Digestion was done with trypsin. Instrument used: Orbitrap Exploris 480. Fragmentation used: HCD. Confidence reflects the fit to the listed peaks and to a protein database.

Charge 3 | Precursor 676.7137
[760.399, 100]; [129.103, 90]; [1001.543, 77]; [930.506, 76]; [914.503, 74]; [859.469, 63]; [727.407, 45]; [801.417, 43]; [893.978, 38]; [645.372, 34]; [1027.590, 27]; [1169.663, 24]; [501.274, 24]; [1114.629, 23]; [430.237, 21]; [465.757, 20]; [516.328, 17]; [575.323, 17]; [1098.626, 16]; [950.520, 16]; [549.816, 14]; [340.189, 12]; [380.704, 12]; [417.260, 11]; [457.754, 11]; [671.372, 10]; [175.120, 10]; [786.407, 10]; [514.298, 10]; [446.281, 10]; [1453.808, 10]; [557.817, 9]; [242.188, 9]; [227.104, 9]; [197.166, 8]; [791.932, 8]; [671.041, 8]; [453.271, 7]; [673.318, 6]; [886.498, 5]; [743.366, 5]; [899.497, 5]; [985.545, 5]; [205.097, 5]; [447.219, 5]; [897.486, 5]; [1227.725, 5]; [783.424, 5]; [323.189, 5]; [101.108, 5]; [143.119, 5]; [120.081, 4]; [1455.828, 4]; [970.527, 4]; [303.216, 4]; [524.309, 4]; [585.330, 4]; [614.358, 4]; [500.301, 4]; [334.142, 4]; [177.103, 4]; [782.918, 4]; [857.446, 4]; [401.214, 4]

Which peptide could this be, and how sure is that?
KIGFEPELLAAVDEVNKR [99%]

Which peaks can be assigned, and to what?
* 175.120 = y(1)
* 303.216 = y(2)
* 417.260 = y(3)
* 516.328 = y(4)
* 645.372 = y(5)
* 323.189 = y(5)^2+
* 760.399 = y(6)
* 380.704 = y(6)^2+
* 859.469 = y(7)
* 430.237 = y(7)^2+
* 930.506 = y(8)
* 465.757 = y(8)^2+
* 1001.543 = y(9)
* 501.274 = y(9)^2+
* 1114.629 = y(10)
* 557.817 = y(10)^2+
* 614.358 = y(11)^2+
* 1453.808 = y(13)
* 727.407 = y(13)^2+
* 791.932 = y(14)^2+
* 893.978 = y(16)^2+
* 950.520 = y(17)^2+
* 242.188 = b(2)
* 446.281 = b(4)
* 575.323 = b(5)
* 801.417 = b(7)
* 401.214 = b(7)^2+
* 914.503 = b(8)
* 457.754 = b(8)^2+
* 1027.590 = b(9)
* 514.298 = b(9)^2+
* 1098.626 = b(10)
* 549.816 = b(10)^2+
* 1169.663 = b(11)
* 585.330 = b(11)^2+
* 743.366 = y(6)-17
* 782.918 = y(14)-18^2+
* 783.424 = y(14)-17^2+
* 101.108 = a(1)
* 671.041 = precursor-17^3+
* 177.103 = internal-GF-28
* 205.097 = internal-GF
* 227.104 = internal-EP
* 334.142 = internal-GFE
* 340.189 = internal-PEL
* 453.271 = internal-PELL
* 524.309 = internal-PELLA
* 120.081 = immonium F
* 671.372 = precursor-17^3+ isotope

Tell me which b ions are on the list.
b2, b4, b5, b7, b8, b9, b10 and b11.

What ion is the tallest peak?
The identity of the m/z 760.399 peak is y(6): the last 6 residues (DEVNKR), charge 1+.

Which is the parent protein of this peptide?
UDP-glucose 6-dehydrogenase (C3Y92_12650, A0A4P6I2H5, Solidesulfovibrio carbinolicus), residues 280 to 297.